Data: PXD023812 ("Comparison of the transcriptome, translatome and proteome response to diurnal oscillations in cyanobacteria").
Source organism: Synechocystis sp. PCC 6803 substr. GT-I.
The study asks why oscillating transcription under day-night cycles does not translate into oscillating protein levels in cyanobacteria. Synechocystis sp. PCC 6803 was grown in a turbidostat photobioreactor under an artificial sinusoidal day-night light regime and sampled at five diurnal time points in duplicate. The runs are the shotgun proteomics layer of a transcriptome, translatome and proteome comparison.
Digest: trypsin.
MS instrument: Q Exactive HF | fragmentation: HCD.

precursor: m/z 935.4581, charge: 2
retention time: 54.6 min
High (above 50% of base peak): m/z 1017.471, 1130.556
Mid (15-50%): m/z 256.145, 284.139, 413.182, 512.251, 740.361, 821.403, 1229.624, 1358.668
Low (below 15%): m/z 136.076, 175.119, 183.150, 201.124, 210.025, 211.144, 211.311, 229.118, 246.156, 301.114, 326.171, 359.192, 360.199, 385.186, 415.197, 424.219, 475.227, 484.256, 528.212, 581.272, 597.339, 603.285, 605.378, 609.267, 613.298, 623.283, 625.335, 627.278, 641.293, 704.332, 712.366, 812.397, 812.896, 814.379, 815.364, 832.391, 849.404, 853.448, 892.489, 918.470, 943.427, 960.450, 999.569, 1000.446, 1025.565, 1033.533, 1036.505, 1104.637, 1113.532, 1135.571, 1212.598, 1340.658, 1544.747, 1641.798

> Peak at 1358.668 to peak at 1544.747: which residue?
Here the gap is 186.079, a match for tryptophan (W) with its residue mass of 186.079.

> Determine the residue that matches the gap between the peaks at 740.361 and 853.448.
The spacing of 113.087 matches leucine or isoleucine (L/I), whose residue mass is 113.084.

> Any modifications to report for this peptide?
No modification to report.

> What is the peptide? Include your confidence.
DLPWEVIGQQTQDNAR
Conf.: 99%

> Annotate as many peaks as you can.
175.119: y1+, 183.150: internal LP-CO, 201.124: a2+, 211.144: internal LP, 229.118: b2+, 246.156: y2+, 256.145: internal PW-CO, 284.139: internal PW, 301.114: internal DNA, 326.171: b3+, 360.199: y3+, 413.182: internal PWE, 415.197: internal WEV, 475.227: y4+, 484.256: a4+, 512.251: b4+, 603.285: y5+, 613.298: a5+, 623.283: b5-H2O+, 625.335: internal PWEVI, 641.293: b5+, 704.332: y6+, 712.366: a6+, 740.361: b6+, 812.397: y14-H2O++, 812.896: y14-NH3++, 814.379: y7-H2O+, 815.364: y7-NH3+, 821.403: y14++, 832.391: y7+, 853.448: b7+, 943.427: y8-NH3+, 960.450: y8+, 1000.446: y9-NH3+, 1017.471: y9+, 1113.532: y10-NH3+, 1130.556: y10+, 1212.598: y11-NH3+, 1229.624: y11+, 1340.658: y12-H2O+, 1358.668: y12+, 1544.747: y13+, 1641.798: y14+

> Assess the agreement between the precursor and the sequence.
With a calculated m/z of 935.4581, the error comes to 0.0 ppm.

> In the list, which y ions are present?
y1, y2, y3, y4, y5, y6, y7, y8, y9, y10, y11, y12, y13 and y14.

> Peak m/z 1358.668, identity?
At m/z 1358.668 the ion is y12+, which denotes the last 12 residues (EVIGQQTQDNAR), charge 1+.

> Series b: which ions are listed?
b2, b3, b4, b5, b6 and b7.